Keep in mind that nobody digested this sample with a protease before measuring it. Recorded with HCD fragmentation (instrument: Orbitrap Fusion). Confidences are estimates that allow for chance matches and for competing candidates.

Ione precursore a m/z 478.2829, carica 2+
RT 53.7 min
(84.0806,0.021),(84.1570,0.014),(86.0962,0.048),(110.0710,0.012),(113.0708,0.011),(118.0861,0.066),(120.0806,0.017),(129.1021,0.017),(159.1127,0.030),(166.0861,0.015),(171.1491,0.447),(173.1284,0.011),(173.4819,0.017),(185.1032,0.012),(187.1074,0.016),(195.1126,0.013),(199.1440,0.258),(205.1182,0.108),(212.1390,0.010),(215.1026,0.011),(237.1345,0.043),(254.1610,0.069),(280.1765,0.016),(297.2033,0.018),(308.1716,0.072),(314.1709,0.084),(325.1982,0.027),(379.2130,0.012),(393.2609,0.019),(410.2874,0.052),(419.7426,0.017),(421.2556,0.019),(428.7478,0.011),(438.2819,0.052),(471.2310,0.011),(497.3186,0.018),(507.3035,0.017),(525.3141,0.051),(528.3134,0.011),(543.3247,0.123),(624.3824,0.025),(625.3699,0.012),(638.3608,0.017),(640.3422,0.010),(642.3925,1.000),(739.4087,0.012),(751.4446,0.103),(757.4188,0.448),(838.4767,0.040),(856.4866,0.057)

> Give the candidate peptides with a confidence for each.
VVDPRAISV (prob. 99%)

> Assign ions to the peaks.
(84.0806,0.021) unassigned,(84.1570,0.014) unassigned,(86.0962,0.048) imm(L/I),(110.0710,0.012) unassigned,(113.0708,0.011) unassigned,(118.0861,0.066) y_1+,(120.0806,0.017) unassigned,(129.1021,0.017) unassigned,(159.1127,0.030) unassigned,(166.0861,0.015) unassigned,(171.1491,0.447) a_2+,(173.1284,0.011) unassigned,(173.4819,0.017) unassigned,(185.1032,0.012) unassigned,(187.1074,0.016) y_2-H2O+,(195.1126,0.013) unassigned,(199.1440,0.258) b_2+,(205.1182,0.108) y_2+,(212.1390,0.010) unassigned,(215.1026,0.011) internal VD,(237.1345,0.043) unassigned,(254.1610,0.069) internal PR,(280.1765,0.016) unassigned,(297.2033,0.018) unassigned,(308.1716,0.072) unassigned,(314.1709,0.084) b_3+,(325.1982,0.027) internal PRA,(379.2130,0.012) y_7++,(393.2609,0.019) unassigned,(410.2874,0.052) unassigned,(419.7426,0.017) b_8++,(421.2556,0.019) unassigned,(428.7478,0.011) y_8++,(438.2819,0.052) internal PRAI,(471.2310,0.011) unassigned,(497.3186,0.018) unassigned,(507.3035,0.017) unassigned,(525.3141,0.051) internal PRAIS,(528.3134,0.011) y_5-NH3+,(543.3247,0.123) unassigned,(624.3824,0.025) y_6-H2O+,(625.3699,0.012) y_6-NH3+,(638.3608,0.017) b_6+,(640.3422,0.010) unassigned,(642.3925,1.000) y_6+,(739.4087,0.012) y_7-H2O+,(751.4446,0.103) b_7+,(757.4188,0.448) y_7+,(838.4767,0.040) b_8+,(856.4866,0.057) y_8+

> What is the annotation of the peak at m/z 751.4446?
The peak at m/z 751.4446 comes from b_7+, that is, the first 7 residues (VVDPRAI), charge 1+.